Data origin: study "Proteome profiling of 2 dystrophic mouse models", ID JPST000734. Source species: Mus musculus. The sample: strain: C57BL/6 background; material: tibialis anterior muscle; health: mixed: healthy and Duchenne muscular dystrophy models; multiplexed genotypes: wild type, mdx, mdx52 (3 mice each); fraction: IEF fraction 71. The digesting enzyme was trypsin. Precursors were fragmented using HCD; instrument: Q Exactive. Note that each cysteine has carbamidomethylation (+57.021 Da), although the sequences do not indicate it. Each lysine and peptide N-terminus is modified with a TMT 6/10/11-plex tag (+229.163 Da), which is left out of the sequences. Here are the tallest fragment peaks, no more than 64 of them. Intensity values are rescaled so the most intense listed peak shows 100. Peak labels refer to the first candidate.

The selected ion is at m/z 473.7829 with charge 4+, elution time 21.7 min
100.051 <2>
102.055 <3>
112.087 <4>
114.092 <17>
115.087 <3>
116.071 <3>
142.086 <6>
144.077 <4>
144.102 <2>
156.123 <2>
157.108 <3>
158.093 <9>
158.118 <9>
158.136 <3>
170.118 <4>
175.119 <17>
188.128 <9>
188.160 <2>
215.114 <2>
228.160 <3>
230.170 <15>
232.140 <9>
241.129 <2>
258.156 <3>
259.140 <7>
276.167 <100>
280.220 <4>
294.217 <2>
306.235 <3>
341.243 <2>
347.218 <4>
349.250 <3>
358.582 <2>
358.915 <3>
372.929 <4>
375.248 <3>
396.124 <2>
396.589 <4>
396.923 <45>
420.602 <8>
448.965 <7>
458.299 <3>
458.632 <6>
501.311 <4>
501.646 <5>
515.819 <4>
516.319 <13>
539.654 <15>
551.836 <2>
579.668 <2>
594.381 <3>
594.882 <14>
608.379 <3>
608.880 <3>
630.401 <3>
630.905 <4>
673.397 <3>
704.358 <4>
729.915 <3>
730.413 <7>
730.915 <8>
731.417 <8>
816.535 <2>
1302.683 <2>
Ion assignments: y1 +R 175.119; y2 +T 276.167; y6 704.358; b1^2+ +K 294.217; b3^3+ +KE 358.582; b4^2+ +D 594.882; b4^3+ 396.923; b5^2+ +A 630.401; b5^3+ 420.602; b6^3+ +L 458.299; b7^3+ +E 501.311; b8^3+ +D 539.654; y1-18 157.108; y1-17 158.093; y2-18 258.156; y2-17 259.140; imm. E 102.055; imm. R-17 112.087; whole tag 230.170; b3^3+ M+1 358.915; b7^3+ M+1 501.646; b5^2+ M+1 630.905
Match: KKEDALEDTR - confident
Modified residues: only the fixed ones; Chemical formula: C73[13C]12H145N18[15N]3O26; Theoretical neutral mass: 1891.0983 Da; Error: +2.2 ppm; Explained intensity: 59%; Organism: Mus musculus; Residues the ladder does not order: K2-E3